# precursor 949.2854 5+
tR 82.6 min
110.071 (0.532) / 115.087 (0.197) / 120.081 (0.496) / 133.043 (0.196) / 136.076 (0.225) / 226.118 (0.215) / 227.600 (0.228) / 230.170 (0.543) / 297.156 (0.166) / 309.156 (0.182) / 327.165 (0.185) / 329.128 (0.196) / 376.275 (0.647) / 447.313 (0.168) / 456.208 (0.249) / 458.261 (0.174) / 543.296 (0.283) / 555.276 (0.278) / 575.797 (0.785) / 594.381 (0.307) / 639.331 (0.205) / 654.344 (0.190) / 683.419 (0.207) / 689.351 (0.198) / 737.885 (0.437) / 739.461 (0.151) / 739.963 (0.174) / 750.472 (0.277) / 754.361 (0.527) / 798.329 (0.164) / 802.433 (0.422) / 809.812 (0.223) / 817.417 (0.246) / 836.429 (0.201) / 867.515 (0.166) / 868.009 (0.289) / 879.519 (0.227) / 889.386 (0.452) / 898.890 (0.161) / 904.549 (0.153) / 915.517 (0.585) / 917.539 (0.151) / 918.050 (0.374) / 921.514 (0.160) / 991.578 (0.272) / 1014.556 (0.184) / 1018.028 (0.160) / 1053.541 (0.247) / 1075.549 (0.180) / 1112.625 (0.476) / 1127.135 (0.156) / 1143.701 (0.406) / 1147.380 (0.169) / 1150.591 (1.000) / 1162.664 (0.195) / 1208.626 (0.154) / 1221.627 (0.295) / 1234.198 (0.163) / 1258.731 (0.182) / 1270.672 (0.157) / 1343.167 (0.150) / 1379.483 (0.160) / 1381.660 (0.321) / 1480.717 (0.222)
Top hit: C[+57.0215]PAGVVPAC[+57.0215]HNSEDTVTISGPQAAVNEFVEQLK[+229.1629]QEGVFAK[+229.1629]
Probability: 0.90
Elemental formula: C201[13C]8H331N53[15N]2O66S2; Calculated mass: 4741.3886 Da; Share of listed intensity explained: 33%; Bond coverage: 11 of 39; Protein match: Fatty acid synthase (Fasn, P19096); Protein's organism: Mus musculus; Precursor neutral mass: 4741.391 Da; Stretches of unproven order: C1-A3, G4-T15, V16-V25, N26-F28, E30-Q31, L32-Q34, G36-V37
Peaks accounted for:
110.071 (0.532) H immonium / 115.087 (0.197) unassigned / 120.081 (0.496) F immonium / 133.043 (0.196) a1 / 136.076 (0.225) unassigned / 226.118 (0.215) internal PAG / 227.600 (0.228) unassigned / 230.170 (0.543) intact tag / 297.156 (0.166) internal PQA / 309.156 (0.182) unassigned / 327.165 (0.185) unassigned / 329.128 (0.196) b3 / 376.275 (0.647) y1 / 447.313 (0.168) y2 / 456.208 (0.249) unassigned / 458.261 (0.174) unassigned / 543.296 (0.283) unassigned / 555.276 (0.278) unassigned / 575.797 (0.785) unassigned / 594.381 (0.307) y3 / 639.331 (0.205) unassigned / 654.344 (0.190) unassigned / 683.419 (0.207) unassigned / 689.351 (0.198) unassigned / 737.885 (0.437) unassigned / 739.461 (0.151) y9++ / 739.963 (0.174) y9++ iso1 / 750.472 (0.277) y5 / 754.361 (0.527) unassigned / 798.329 (0.164) b15++ / 802.433 (0.422) unassigned / 809.812 (0.223) unassigned / 817.417 (0.246) unassigned / 836.429 (0.201) unassigned / 867.515 (0.166) unassigned / 868.009 (0.289) y11++ / 879.519 (0.227) y6 / 889.386 (0.452) b17-H2O++ / 898.890 (0.161) unassigned / 904.549 (0.153) unassigned / 915.517 (0.585) unassigned / 917.539 (0.151) y12++ / 918.050 (0.374) unassigned / 921.514 (0.160) unassigned / 991.578 (0.272) unassigned / 1014.556 (0.184) unassigned / 1018.028 (0.160) unassigned / 1053.541 (0.247) unassigned / 1075.549 (0.180) unassigned / 1112.625 (0.476) y15++ / 1127.135 (0.156) unassigned / 1143.701 (0.406) unassigned / 1147.380 (0.169) unassigned / 1150.591 (1.000) unassigned / 1162.664 (0.195) unassigned / 1208.626 (0.154) unassigned / 1221.627 (0.295) unassigned / 1234.198 (0.163) unassigned / 1258.731 (0.182) unassigned / 1270.672 (0.157) unassigned / 1343.167 (0.150) unassigned / 1379.483 (0.160) unassigned / 1381.660 (0.321) unassigned / 1480.717 (0.222) unassigned

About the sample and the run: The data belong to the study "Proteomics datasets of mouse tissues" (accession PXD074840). The sample under study is from Mus musculus. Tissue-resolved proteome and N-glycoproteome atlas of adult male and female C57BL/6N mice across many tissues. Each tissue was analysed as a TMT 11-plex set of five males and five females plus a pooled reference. Recorded for this sample: strain: C57BL/6N; sex: male and female mixed in TMT set. Digest: trypsin. Instrument: Orbitrap Exploris 240; fragmentation: HCD.